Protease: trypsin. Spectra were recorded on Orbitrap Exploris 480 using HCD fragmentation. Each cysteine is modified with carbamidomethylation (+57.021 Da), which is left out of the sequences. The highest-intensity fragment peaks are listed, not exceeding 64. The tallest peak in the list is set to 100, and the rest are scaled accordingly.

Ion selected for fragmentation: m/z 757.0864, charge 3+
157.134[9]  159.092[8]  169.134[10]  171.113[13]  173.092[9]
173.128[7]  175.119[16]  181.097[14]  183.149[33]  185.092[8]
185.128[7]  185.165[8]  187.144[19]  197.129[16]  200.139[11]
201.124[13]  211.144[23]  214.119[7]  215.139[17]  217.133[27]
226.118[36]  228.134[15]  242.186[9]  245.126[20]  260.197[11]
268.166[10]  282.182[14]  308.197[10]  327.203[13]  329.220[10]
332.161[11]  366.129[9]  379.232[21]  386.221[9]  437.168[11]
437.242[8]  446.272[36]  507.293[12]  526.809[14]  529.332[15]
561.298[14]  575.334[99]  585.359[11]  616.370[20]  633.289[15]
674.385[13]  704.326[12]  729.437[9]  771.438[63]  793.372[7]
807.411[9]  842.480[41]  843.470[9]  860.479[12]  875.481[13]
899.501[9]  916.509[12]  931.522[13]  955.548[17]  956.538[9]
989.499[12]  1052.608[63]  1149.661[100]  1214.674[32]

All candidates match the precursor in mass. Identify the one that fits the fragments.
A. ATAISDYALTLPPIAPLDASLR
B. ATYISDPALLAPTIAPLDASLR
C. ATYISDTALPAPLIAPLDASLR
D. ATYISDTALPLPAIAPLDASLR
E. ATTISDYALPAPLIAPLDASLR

A, ATAISDYALTLPPIAPLDASLR. Count the b and y ions that match: 14 for A, 9 for B, 9 for C, 9 for D and 9 for E.

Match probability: 99%
Peak assignments:
m/z 1149.661: y11
m/z 575.334: y11^2
m/z 1052.608: y10
m/z 771.438: y7
m/z 842.480: y8
m/z 446.272: y4
m/z 226.118: b3-H2O
m/z 183.149: internal LP-CO
m/z 211.144: internal LP
m/z 379.232: internal PPIA
m/z 955.548: y9
m/z 175.119: y1
m/z 561.298: y5
m/z 526.809: y10^2
m/z 282.182: internal PIA
m/z 201.124: internal IS
m/z 674.385: y6
m/z 989.499: b10-H2O
m/z 704.326: b7-H2O
m/z 437.168: internal SDYA
m/z 308.197: internal LPP
m/z 157.134: internal AI-CO
m/z 386.221: y7^2
m/z 366.129: internal SDY
m/z 173.092: b2
m/z 793.372: b8
m/z 173.128: internal IS-CO
m/z 185.128: internal AI
Probable second peptide in the scan: ITLKEPFSPFINVLAHPSAVMISPTALK, 4+, precursor 756.18. Ions: b2 215.139, y2 260.197, y5 529.332, b5 585.359, y6 616.370, b8 916.509, y12 1214.674